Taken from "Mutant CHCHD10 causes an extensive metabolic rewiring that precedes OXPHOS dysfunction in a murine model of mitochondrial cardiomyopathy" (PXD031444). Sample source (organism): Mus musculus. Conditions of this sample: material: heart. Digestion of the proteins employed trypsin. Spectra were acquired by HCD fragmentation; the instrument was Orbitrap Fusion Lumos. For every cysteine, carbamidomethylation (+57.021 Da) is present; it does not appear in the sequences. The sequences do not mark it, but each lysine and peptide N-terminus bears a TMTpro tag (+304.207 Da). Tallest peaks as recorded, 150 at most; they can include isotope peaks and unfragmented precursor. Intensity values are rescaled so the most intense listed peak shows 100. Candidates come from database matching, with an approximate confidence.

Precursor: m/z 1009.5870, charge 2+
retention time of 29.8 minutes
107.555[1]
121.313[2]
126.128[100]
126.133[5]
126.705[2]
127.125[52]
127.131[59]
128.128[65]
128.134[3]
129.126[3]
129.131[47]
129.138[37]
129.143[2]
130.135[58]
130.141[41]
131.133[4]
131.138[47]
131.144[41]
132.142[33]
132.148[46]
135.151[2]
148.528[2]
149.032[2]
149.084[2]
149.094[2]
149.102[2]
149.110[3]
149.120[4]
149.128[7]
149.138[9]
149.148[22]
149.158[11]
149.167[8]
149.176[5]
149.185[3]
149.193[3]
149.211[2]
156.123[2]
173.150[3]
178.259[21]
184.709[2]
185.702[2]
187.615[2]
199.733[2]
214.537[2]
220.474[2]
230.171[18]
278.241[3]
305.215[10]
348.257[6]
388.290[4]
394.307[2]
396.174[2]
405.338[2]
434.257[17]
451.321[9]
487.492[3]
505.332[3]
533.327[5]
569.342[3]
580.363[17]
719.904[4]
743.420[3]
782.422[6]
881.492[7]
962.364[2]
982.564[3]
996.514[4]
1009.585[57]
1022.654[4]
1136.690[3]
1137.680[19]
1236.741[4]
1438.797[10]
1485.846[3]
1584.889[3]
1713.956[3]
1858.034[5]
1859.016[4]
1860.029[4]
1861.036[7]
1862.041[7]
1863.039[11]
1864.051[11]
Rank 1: EVGKDVSDEK
Confidence: secure, 99%
Competing matches: none
Mods: only the fixed ones
Calculated monoisotopic mass: 2017.1513 Da
Bonds covered: 7 of 9
Taxon: Mus musculus
Order not fixed by the main ion series: G3-K4, S7-D8
Fragment annotation:
mz,ion
126.128,reporter
126.133,reporter
127.125,reporter
127.131,reporter
128.128,reporter
128.134,reporter
129.126,reporter
129.131,reporter
129.138,reporter
129.143,reporter
130.135,reporter
130.141,reporter
131.133,reporter
131.138,reporter
131.144,reporter
132.142,reporter
132.148,reporter
135.151,reporter
305.215,whole tag
434.257,b1
451.321,y1
505.332,a2
533.327,b2
569.342,b5(2+)
580.363,y2
719.904,b8(2+)
743.420,y8(2+)
782.422,y4
881.492,y5
996.514,y6
1009.585,precursor(2+)
1022.654,b4
1137.680,b5
1236.741,b6
1438.797,b8
1485.846,y8
1584.889,y9